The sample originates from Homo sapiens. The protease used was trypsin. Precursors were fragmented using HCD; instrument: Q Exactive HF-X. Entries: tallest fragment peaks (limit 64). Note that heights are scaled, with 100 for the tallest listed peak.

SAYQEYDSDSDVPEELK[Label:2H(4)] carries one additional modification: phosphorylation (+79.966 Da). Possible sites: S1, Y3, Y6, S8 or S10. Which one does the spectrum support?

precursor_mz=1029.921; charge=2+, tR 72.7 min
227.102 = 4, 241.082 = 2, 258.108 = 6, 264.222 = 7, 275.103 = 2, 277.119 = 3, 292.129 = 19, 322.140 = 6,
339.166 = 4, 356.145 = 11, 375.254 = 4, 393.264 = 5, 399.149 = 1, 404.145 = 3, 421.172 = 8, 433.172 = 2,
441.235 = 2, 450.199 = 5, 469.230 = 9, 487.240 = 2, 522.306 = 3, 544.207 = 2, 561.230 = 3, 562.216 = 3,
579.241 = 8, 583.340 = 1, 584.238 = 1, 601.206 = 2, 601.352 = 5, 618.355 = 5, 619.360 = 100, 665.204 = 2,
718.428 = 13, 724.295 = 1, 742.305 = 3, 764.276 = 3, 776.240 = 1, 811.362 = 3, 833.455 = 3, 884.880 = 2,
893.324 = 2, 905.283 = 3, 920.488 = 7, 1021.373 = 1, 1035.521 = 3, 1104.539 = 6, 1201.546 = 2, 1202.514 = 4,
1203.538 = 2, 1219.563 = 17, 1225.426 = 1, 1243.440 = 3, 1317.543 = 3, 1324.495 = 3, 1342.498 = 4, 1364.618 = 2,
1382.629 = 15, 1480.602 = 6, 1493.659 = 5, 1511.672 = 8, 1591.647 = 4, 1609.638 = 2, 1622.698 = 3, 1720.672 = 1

Putting the modification on S8 matches b6 at 742.305, y10 at 1202.514 and y11 at 1317.543; putting it on Y6 does not. ion(s): y8 at 920.488 and y9 at 1035.521 | fits: S8 | does not fit: S10. Agreement with b3 at 322.140, b5 at 579.241 and y12 at 1480.602 is found for S8 but not for Y3. The modification is located at S8, i.e. SAYQEYDS[Phospho]DSDVPEELK[Label:2H(4)].

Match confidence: 0.99
Annotated peaks: y5 (619.360), internal YQ (292.129), y11-H3PO4 (1219.563), y12-H3PO4 (1382.629), y6 (718.428), internal PEE (356.145), internal PEEL (469.230), y13-H3PO4 (1511.672), internal YQE (421.172), b5 (579.241), y8 (920.488), y2 (264.222), b3 (322.140), internal QE (258.108), y10-H3PO4 (1104.539), y12 (1480.602), y3 (393.264), b4 (450.199), y5-H2O (601.352), y3-H2O (375.254), internal PE (227.102), b12-H3PO4 (1342.498), y10 (1202.514), y13-H2O (1591.647), y9 (1035.521), y4 (522.306), y7 (833.455), y11 (1317.543), b5-H2O (561.230), b5-NH3 (562.216), b11-H3PO4 (1243.440), b6 (742.305), b4-NH3 (433.172), y13 (1609.638), b6-H2O (724.295), internal YQEY (584.238), y14-NH3 (1720.672)